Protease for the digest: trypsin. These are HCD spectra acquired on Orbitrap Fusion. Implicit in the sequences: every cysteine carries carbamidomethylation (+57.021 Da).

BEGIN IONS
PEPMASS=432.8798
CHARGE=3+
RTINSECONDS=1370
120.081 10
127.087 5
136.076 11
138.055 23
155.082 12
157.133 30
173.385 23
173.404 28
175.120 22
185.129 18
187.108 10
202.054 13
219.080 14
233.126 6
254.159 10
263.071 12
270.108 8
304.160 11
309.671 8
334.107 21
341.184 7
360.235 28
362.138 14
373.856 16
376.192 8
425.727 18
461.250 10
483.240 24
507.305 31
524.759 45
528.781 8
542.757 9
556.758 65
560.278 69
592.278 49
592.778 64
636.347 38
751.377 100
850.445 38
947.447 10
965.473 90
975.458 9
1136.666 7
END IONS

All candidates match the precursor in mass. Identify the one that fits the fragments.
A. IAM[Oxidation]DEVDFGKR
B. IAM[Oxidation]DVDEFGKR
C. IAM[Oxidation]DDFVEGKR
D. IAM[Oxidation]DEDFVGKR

Result: B, IAM[Oxidation]DVDEFGKR.

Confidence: near certain
Marked peaks: 120.081 (immonium F); 157.133 (a2); 175.120 (y1); 185.129 (b2); 219.080 (int(AM[Oxidation])); 254.159 (y4²⁺); 263.071 (int(M[Oxidation]D)); 309.671 (y5-H2O²⁺); 334.107 (int(AM[Oxidation]D)); 360.235 (y3); 362.138 (int(M[Oxidation]DV)); 376.192 (y6²⁺); 425.727 (y7²⁺); 483.240 (y8²⁺); 507.305 (y4); 524.759 (y9-CH4SO²⁺); 556.758 (y9²⁺); 560.278 (y10-CH4SO²⁺); 592.278 (y10²⁺); 592.778 (y10²⁺ isotope); 636.347 (y5); 751.377 (y6); 850.445 (y7); 965.473 (y8)